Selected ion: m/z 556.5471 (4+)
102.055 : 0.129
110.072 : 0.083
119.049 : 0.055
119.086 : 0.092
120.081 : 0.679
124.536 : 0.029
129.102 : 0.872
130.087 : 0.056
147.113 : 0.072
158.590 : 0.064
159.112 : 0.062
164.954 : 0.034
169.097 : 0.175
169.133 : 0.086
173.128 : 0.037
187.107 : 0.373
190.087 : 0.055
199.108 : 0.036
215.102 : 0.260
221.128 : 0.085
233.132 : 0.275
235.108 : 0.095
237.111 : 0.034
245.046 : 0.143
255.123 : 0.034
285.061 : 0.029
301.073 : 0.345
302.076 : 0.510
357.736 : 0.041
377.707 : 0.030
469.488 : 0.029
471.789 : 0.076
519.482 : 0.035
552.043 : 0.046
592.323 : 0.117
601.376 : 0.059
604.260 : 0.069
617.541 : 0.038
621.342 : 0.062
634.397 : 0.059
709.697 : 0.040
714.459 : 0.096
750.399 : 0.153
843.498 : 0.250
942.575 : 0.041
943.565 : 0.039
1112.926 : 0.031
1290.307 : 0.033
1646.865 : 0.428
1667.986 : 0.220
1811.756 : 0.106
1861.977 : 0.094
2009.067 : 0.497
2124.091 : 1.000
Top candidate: VDFSKFGEIEEVELGRIQK (prob. 99%)
Modifications: none
Mass error: +0.4 ppm
Share of listed intensity explained: 65%
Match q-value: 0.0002
Peak annotations:
imm E: 102.055
imm F: 120.081
y1-H2O: 129.102
y1-NH3: 130.087
y1: 147.113
a2: 187.107
b2: 215.102
int. FS: 235.108
y6++: 357.736
y8++: 471.789
prec-H2O++++: 552.043
y15+++: 592.323
y5: 601.376
y16+++: 621.342
y6: 714.459
y13++: 750.399
y7: 843.498
y8: 942.575
y14: 1646.865
y16: 1861.977
y17: 2009.067
y18: 2124.091

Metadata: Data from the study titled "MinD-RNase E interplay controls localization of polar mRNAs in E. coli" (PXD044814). Origin (species): Escherichia coli. Sample conditions: strain: chi1488 (minicell-producing); material: minicells (cell poles); extract: anti-GFP pull-down of MS2-GFP-bound RNA, on-bead tryptic digest. Proteolytic enzyme: trypsin. Mass spectrometer: Q Exactive Plus. The software merged each recognised isotope cluster into one peak at charge 1.